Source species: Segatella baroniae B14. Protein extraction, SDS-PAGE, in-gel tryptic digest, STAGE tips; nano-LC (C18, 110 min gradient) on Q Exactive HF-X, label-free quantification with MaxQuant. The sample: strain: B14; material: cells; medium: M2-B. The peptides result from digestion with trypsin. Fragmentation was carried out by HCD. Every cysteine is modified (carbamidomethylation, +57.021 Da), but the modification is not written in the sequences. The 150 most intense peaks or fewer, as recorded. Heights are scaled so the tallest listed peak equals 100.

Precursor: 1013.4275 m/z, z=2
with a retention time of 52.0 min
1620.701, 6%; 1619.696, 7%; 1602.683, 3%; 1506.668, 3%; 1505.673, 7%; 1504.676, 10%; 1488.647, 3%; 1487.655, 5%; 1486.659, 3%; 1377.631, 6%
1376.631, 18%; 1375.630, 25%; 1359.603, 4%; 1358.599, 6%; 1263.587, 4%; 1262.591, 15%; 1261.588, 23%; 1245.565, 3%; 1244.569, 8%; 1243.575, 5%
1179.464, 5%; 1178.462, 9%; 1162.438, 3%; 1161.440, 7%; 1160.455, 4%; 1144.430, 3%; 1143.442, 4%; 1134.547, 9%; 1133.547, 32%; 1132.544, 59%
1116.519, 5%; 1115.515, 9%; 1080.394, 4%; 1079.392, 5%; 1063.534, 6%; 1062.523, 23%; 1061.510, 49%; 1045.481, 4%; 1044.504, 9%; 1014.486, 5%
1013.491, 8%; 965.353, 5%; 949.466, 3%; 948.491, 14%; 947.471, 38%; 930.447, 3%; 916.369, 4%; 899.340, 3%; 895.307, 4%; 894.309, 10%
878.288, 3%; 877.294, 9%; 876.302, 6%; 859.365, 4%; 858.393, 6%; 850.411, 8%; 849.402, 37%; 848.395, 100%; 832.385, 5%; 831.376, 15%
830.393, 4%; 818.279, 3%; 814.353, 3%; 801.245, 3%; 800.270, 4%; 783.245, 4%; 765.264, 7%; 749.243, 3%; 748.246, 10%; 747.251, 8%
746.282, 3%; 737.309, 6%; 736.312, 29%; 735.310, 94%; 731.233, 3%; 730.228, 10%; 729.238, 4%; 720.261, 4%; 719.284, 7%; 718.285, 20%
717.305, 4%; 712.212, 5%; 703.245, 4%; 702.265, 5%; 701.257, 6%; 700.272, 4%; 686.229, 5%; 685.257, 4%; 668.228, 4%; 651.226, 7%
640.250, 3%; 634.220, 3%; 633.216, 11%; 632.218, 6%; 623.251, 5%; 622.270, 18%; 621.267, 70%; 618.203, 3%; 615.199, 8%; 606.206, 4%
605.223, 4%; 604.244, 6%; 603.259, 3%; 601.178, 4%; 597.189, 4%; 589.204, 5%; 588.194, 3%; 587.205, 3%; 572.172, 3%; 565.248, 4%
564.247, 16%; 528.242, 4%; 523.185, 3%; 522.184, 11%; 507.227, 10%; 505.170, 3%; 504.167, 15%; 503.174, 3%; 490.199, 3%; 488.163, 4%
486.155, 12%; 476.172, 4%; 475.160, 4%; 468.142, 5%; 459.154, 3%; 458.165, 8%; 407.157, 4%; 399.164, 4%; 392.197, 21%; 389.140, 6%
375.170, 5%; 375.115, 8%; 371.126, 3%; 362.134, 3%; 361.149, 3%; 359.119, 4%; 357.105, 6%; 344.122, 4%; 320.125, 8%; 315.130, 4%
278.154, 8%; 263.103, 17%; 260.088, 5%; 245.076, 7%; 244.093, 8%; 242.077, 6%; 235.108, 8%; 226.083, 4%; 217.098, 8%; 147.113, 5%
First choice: FDGSDENEANVLNGGDNMK [99%]
PTMs: none; Molecular formula: C81H124N24O35S; Error: +1.1 ppm; Matched intensity: 76%; Backbone bonds with an ion: 17 of 18; Species: Segatella baroniae; Precursor neutral mass: 2024.840 Da
Explained peaks:
147.11 y1
226.08 internal EN-18
235.11 a2
242.08 internal DGS-18
244.09 internal EN
245.08 internal DE
260.09 internal DGS
263.10 b2
278.15 y2
315.13 internal NEA
320.13 b3
344.12 internal NGGD
359.12 internal DEN
375.12 internal DGSD
375.17 y3-17
392.20 y3
407.16 b4
488.16 internal DENE
490.20 y4-17
507.23 y4
522.18 b5
523.19 b5 13C
564.25 y5
565.25 y5 13C
603.26 y6-18
604.24 y6-17
621.27 y6
622.27 y6 13C
633.22 b6-18
634.22 b6-18 13C
651.23 b6
717.31 y7-18
718.29 y7-17
719.28 y7-17 13C
735.31 y7
736.31 y7 13C
737.31 y7 13C2
748.25 b7-17
749.24 b7-17 13C
765.26 b7
831.38 y8-17
832.39 y8-17 13C
848.40 y8
849.40 y8 13C
850.41 y8 13C2
876.30 b8-18
877.29 b8-17
894.31 b8
895.31 b8 13C
947.47 y9
965.35 b9
1061.51 y10
1079.39 b10
1080.39 b10 13C
1115.52 y11-17
1116.52 y11-17 13C
1132.54 y11
1133.55 y11 13C
1134.55 y11 13C2
1160.46 b11-18
1161.44 b11-17
1162.44 b11-17 13C
1178.46 b11
1179.46 b11 13C
1243.58 y12-18
1244.57 y12-17
1245.57 y12-17 13C
1261.59 y12
1262.59 y12 13C
1263.59 y12 13C2
1358.60 y13-17
1359.60 y13-17 13C
1375.63 y13
1376.63 y13 13C
1377.63 y13 13C2
1486.66 y14-18
1487.66 y14-17
1488.65 y14-17 13C
1504.68 y14
1505.67 y14 13C
1506.67 y14 13C2
1602.68 y15-17
1619.70 y15
1620.70 y15 13C